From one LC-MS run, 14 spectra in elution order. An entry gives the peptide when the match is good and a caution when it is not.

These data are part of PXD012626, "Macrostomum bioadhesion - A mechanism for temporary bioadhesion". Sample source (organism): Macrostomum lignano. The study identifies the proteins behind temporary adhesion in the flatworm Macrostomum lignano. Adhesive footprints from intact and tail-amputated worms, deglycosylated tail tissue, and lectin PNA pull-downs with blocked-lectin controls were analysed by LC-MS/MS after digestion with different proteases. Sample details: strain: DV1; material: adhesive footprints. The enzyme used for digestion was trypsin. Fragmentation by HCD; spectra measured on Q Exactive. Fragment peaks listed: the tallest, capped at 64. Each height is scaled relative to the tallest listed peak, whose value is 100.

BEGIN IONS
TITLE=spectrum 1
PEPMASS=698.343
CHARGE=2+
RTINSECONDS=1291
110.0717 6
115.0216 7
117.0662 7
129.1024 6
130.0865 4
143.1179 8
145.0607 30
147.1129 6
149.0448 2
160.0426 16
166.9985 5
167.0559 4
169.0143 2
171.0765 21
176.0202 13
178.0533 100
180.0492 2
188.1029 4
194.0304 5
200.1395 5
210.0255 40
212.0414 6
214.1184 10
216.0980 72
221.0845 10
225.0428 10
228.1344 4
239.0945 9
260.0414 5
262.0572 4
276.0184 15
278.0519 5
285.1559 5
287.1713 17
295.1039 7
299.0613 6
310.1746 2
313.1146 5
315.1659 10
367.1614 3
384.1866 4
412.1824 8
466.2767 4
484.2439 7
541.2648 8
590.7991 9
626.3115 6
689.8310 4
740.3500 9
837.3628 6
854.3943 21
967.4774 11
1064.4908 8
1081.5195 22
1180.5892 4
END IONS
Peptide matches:
1) SGAVNLNNC(+57.02)RYK (prob. 0.99)
Molecular formula: C57H94N20O19S
Intensity explained: 49%
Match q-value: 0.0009
Assignments:
147.1129  y1
310.1746  y2
466.2767  y3
626.3115  y4
740.3500  y5
854.3943  y6
967.4774  y7
484.2439  y7++
1081.5195  y8
541.2648  y8++
1180.5892  y9
590.7991  y9++
145.0607  b2
216.0980  b3
315.1659  b4
129.1024  y1-H2O
130.0865  y1-NH3
837.3628  y6-NH3
1064.4908  y8-NH3
412.1824  b5-NH3
117.0662  a2
188.1029  a3
287.1713  a4
689.8310  precursor-NH3++
200.1395  int(NL-CO)
214.1184  int(VN)
228.1344  int(NL)
285.1559  int(AVN)

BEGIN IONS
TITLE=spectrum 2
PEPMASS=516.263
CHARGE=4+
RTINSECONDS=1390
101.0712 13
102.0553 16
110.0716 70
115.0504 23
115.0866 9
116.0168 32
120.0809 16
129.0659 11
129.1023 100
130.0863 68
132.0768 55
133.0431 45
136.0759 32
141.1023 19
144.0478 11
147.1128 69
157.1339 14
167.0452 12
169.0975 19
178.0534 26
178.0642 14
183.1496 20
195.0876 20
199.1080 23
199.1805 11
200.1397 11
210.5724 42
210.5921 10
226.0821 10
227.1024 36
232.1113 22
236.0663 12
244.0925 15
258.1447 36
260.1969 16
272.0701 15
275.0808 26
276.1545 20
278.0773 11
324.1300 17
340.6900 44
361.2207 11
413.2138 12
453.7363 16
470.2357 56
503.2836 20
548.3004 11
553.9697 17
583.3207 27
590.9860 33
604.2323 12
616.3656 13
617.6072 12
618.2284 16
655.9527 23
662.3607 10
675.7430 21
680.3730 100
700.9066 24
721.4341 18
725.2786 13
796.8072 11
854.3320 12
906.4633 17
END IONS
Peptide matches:
1) NC(+57.02)QC(+57.02)VPRKLPEPIGHEK (prob. 0.99)
Molecular formula: C87H144N28O26S2
Intensity explained: 51%
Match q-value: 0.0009
Assignments:
147.1128  y1
276.1545  y2
413.2138  y3
470.2357  y4
583.3207  y5
680.3730  y6
340.6900  y6++
906.4633  y8
453.7363  y8++
700.9066  y12++
553.9697  y14+++
275.0808  b2
129.1023  y1-H2O
130.0863  y1-NH3
258.1447  y2-H2O
662.3607  y6-H2O
324.1300  int(GHE)
721.4341  int(PRKLPE)
101.0712  Q immonium
102.0553  E immonium
110.0716  H immonium
133.0431  C(cam) immonium

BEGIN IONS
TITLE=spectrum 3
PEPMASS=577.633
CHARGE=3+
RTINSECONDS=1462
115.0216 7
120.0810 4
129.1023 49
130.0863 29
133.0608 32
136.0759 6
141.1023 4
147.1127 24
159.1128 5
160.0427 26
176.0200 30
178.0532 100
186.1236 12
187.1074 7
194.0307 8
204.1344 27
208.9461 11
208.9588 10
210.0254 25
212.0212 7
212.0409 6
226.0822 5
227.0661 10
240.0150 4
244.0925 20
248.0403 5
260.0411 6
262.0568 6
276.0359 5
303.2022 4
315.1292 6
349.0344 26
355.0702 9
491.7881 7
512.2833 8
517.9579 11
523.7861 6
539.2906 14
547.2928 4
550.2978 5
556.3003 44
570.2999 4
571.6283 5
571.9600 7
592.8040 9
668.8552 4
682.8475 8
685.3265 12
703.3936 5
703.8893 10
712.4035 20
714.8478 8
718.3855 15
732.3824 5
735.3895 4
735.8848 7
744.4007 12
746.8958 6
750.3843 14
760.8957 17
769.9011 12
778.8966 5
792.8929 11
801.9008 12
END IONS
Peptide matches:
1) DQAVRDLTERPM(+15.99)VGK (prob. 0.98)
Molecular formula: C71H123N23O25S
Intensity explained: 43%
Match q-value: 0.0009
Assignments:
147.1127  y1
204.1344  y2
303.2022  y3
547.2928  y5
703.3936  y6
523.7861  y9++
744.4007  y13++
539.2906  y14+++
244.0925  b2
315.1292  b3
570.2999  b5
685.3265  b6
592.8040  b10++
714.8478  b12++
792.8929  b14++
129.1023  y1-H2O
130.0863  y1-NH3
186.1236  y2-H2O
187.1074  y2-NH3
491.7881  y9-CH4SO++
712.4035  y13-CH4SO++
735.8848  y13-NH3++
226.0822  b2-H2O
227.0661  b2-NH3
556.3003  precursor-CH4SO+++
571.6283  precursor-H2O+++
571.9600  precursor-NH3+++

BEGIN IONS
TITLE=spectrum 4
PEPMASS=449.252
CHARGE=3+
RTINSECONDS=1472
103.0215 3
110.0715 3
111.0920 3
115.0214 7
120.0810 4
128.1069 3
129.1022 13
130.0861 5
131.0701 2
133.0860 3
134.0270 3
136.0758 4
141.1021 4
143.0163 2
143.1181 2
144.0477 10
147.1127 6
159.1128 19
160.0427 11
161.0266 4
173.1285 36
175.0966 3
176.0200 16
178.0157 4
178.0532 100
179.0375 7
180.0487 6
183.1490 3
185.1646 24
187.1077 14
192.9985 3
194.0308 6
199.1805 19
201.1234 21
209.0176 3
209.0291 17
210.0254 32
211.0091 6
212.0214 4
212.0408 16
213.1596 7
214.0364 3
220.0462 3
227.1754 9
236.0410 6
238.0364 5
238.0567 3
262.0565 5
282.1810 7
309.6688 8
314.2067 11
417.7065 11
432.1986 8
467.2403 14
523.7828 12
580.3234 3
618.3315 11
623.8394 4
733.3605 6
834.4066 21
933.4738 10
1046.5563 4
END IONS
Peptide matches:
1) VSILVTDGRNSGK (prob. 0.99)
Molecular formula: C56H100N18O20
Intensity explained: 29%
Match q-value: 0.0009
Assignments:
147.1127  y1
618.3315  y6
309.6688  y6++
733.3605  y7
834.4066  y8
417.7065  y8++
933.4738  y9
467.2403  y9++
1046.5563  y10
523.7828  y10++
580.3234  y11++
623.8394  y12++
187.1077  b2
129.1022  y1-H2O
130.0861  y1-NH3
282.1810  b3-H2O
159.1128  a2
314.2067  int(SIL)

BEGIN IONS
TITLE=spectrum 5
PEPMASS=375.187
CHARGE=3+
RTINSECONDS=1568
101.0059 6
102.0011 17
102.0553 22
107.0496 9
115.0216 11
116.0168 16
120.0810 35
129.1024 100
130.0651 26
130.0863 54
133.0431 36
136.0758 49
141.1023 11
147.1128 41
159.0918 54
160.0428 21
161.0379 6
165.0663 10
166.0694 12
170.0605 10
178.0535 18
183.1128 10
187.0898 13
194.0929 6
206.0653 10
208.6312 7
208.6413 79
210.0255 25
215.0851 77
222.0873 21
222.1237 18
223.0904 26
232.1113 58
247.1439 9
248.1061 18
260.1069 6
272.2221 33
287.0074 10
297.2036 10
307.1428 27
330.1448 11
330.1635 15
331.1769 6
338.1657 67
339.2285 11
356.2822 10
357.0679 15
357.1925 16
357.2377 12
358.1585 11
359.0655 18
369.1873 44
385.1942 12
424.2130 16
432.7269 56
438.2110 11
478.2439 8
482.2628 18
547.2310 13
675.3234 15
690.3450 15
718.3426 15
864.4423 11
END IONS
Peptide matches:
1) C(+57.02)VNNRFWK (prob. 0.90)
Molecular formula: C50H74N16O12S
Intensity explained: 37%
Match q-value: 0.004
Assignments:
147.1128  y1
864.4423  y6
432.7269  y6++
482.2628  y7++
260.1069  b2
129.1024  y1-H2O
130.0863  y1-NH3
424.2130  y6-NH3++
133.0431  a1
232.1113  a2
369.1873  precursor-H2O+++
385.1942  int(NNR)
120.0810  F immonium
159.0918  W immonium

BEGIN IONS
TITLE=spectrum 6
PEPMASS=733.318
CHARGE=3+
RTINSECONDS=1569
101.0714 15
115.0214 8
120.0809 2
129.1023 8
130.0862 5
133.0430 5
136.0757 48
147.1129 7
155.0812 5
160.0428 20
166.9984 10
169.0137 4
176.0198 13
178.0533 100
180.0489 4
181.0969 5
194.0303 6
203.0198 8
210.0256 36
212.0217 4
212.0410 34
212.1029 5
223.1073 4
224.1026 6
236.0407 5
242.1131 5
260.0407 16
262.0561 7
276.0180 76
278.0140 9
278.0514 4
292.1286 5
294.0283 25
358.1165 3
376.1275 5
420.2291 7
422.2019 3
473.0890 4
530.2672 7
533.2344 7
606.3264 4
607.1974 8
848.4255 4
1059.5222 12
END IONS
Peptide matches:
1) C(+57.02)SQC(+57.02)APGSYQPNGGQSVC(+57.02)IK (prob. 0.90)
Molecular formula: C88H140N28O32S3
Intensity explained: 27%
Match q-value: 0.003
Assignments:
147.1129  y1
420.2291  y3
606.3264  y5
848.4255  y8
1059.5222  y10
530.2672  y10++
376.1275  b3
607.1974  b5
129.1023  y1-H2O
130.0862  y1-NH3
358.1165  b3-H2O
133.0430  a1
224.1026  int(PGS-H2O)
242.1131  int(PGS)
533.2344  int(PGSYQ)
101.0714  Q immonium
136.0757  Y immonium

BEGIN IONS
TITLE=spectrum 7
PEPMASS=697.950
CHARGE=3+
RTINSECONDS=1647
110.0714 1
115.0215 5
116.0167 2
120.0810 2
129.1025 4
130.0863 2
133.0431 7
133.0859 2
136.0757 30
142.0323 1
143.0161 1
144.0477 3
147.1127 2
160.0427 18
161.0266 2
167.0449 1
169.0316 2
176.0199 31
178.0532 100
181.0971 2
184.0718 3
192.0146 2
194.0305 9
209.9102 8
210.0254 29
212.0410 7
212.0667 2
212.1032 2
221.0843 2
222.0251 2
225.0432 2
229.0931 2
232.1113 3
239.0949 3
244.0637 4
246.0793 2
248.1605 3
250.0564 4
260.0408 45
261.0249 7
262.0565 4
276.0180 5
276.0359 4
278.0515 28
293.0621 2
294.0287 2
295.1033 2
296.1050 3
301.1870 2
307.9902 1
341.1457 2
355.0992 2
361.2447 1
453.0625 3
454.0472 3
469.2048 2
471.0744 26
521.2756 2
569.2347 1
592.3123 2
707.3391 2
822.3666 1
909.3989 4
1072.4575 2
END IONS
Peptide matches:
1) NNPNEQYC(+57.02)YSDDAC(+57.02)LTK (prob. 0.90)
Molecular formula: C85H126N24O34S2
Intensity explained: 15%
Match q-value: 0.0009
Assignments:
147.1127  y1
248.1605  y2
361.2447  y3
521.2756  y4
592.3123  y5
707.3391  y6
822.3666  y7
909.3989  y8
1072.4575  y9
229.0931  b2
569.2347  b5
129.1025  y1-H2O
130.0863  y1-NH3
212.0667  b2-NH3
133.0431  C(cam) immonium
136.0757  Y immonium

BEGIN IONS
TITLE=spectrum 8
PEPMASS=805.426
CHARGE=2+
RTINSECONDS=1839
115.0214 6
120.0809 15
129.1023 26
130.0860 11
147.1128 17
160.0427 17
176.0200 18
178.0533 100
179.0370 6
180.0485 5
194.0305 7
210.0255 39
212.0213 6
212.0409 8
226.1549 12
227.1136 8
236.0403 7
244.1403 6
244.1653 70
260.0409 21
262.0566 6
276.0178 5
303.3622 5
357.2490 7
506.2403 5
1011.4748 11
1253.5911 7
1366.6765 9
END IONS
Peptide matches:
1) SRPLPTDEDIELPK (prob. 0.90)
Molecular formula: C70H116N18O25
Intensity explained: 41%
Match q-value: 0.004
Source protein: VWFD domain-containing protein (BOX15_Mlig026350g1, A0A267GUZ7)
Location: 5484-5497
Assignments:
147.1128  y1
244.1653  y2
357.2490  y3
244.1403  b2
1011.4748  b9
506.2403  b9++
1253.5911  b11
1366.6765  b12
129.1023  y1-H2O
130.0860  y1-NH3
226.1549  y2-H2O
227.1136  b2-NH3

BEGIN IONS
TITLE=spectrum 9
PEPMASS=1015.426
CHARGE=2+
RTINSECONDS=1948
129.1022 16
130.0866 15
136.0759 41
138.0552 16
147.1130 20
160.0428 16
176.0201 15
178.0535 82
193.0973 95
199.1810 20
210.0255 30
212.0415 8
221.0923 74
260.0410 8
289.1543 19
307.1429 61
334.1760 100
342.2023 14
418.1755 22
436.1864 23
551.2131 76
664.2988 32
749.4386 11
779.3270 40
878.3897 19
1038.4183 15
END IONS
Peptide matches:
1) GYILDSDNNC(+57.02)VDIDEC(+57.02)K (prob. 0.99)
Molecular formula: C82H128N22O34S2
Intensity explained: 75%
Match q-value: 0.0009
Assignments:
147.1130  y1
307.1429  y2
436.1864  y3
551.2131  y4
664.2988  y5
779.3270  y6
1038.4183  y8
221.0923  b2
334.1760  b3
878.3897  b8
129.1022  y1-H2O
130.0866  y1-NH3
418.1755  y3-H2O
193.0973  a2
342.2023  int(ILD)
136.0759  Y immonium

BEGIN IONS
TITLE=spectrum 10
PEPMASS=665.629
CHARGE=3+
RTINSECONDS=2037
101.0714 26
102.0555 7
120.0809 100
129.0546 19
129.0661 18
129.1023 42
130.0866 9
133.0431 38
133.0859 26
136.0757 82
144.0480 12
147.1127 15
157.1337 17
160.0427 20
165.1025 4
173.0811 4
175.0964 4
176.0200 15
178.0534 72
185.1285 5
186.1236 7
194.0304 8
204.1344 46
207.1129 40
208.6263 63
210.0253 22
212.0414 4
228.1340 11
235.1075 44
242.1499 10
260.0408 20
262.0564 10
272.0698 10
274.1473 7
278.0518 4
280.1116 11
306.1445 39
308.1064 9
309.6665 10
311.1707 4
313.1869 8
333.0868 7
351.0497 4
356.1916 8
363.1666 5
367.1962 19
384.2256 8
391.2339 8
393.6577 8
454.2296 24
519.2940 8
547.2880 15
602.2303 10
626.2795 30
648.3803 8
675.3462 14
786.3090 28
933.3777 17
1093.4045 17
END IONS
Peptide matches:
1) YAALQAGVQC(+57.02)FC(+57.02)GDSYGK (prob. 0.99)
Molecular formula: C86H127N23O28S2
Intensity explained: 68%
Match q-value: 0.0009
Assignments:
147.1127  y1
204.1344  y2
367.1962  y3
454.2296  y4
626.2795  y6
786.3090  y7
393.6577  y7++
933.3777  y8
1093.4045  y9
235.1075  b2
306.1445  b3
547.2880  b5
675.3462  b7
129.1023  y1-H2O
130.0866  y1-NH3
186.1236  y2-H2O
602.2303  y10-H2O++
207.1129  a2
519.2940  a5
129.0661  int(AG)
157.1337  int(AL-CO)
185.1285  int(AL)
228.1340  int(VQ)
242.1499  int(LQ)
280.1116  int(C(+57.02)F-CO)
308.1064  int(C(+57.02)F)
313.1869  int(ALQ)
333.0868  int(C(+57.02)GD)
356.1916  int(QAGV)
384.2256  int(AALQ)
101.0714  Q immonium
120.0809  F immonium
133.0431  C(cam) immonium
136.0757  Y immonium

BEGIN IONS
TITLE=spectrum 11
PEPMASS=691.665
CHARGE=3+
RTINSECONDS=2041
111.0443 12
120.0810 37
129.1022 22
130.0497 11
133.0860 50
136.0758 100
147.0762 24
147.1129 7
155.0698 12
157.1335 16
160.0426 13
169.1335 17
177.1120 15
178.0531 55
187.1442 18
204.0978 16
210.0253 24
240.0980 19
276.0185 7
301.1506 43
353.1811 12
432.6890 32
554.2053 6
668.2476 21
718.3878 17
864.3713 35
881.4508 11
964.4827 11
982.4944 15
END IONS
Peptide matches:
1) AYRDVIYTLNPVNC(+57.02)SC(+57.02)K (prob. 0.90)
Molecular formula: C89H141N25O28S2
Intensity explained: 41%
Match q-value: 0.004
Assignments:
147.1129  y1
554.2053  y4
668.2476  y5
864.3713  y7
432.6890  y7++
718.3878  b6
881.4508  b7
982.4944  b8
129.1022  y1-H2O
964.4827  b8-H2O
136.0758  Y immonium

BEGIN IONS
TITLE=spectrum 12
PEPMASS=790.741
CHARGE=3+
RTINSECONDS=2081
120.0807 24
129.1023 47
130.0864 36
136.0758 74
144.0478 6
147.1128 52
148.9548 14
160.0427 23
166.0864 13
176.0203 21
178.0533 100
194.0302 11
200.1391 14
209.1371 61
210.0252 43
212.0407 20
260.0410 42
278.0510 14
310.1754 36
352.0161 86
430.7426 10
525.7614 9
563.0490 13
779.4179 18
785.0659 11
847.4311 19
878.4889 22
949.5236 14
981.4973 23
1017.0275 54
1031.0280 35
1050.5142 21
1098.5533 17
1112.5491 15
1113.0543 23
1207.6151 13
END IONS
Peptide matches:
1) NIRFFTVASGNLC(+57.02)GRPGNVYK (prob. 0.90)
Molecular formula: C105H164N32O29S
Intensity explained: 49%
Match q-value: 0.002
Assignments:
147.1128  y1
310.1754  y2
1050.5142  y9
525.7614  y9++
779.4179  b6
878.4889  b7
949.5236  b8
1207.6151  b11
847.4311  b15++
981.4973  b18++
1031.0280  b19++
1112.5491  b20++
129.1023  y1-H2O
130.0864  y1-NH3
430.7426  b7-H2O++
200.1391  a2
785.0659  precursor-NH3+++
120.0807  F immonium
136.0758  Y immonium
1113.0543  b20++ iso1

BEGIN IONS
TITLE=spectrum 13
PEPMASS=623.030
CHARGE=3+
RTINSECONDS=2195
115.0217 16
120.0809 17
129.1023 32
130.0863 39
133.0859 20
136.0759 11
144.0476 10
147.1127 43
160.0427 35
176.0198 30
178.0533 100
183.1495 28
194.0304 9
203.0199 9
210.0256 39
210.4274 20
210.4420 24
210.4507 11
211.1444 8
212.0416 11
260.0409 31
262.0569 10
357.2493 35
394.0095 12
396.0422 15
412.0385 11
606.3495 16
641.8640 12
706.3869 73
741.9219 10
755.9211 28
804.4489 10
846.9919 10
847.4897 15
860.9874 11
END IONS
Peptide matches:
1) RSTLRNLLQEAEVPIK (prob. 0.90)
Molecular formula: C81H143N25O25
Intensity explained: 40%
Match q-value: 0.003
Assignments:
147.1127  y1
357.2493  y3
606.3495  b10++
641.8640  b11++
706.3869  b12++
755.9211  b13++
804.4489  b14++
860.9874  b15++
129.1023  y1-H2O
130.0863  y1-NH3
846.9919  y15-H2O++
847.4897  y15-H2O++ iso1

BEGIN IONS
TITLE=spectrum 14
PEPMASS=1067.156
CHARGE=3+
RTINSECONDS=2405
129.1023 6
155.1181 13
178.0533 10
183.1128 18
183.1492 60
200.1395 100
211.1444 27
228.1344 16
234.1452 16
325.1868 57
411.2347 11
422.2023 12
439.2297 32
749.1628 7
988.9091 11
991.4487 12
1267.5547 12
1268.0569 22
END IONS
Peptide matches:
1) NLPINNPIEFASNFRTGGDSC(+57.02)ASEESSASK (prob. 0.60)
Assignments:
234.1452  y2
988.9091  y19++
1267.5547  y24++
991.4487  y28+++
228.1344  b2
325.1868  b3
129.1023  y1-H2O
200.1395  a2
183.1492  int(LP-CO)
211.1444  int(LP)
439.2297  int(PINN)
1268.0569  y24++ iso1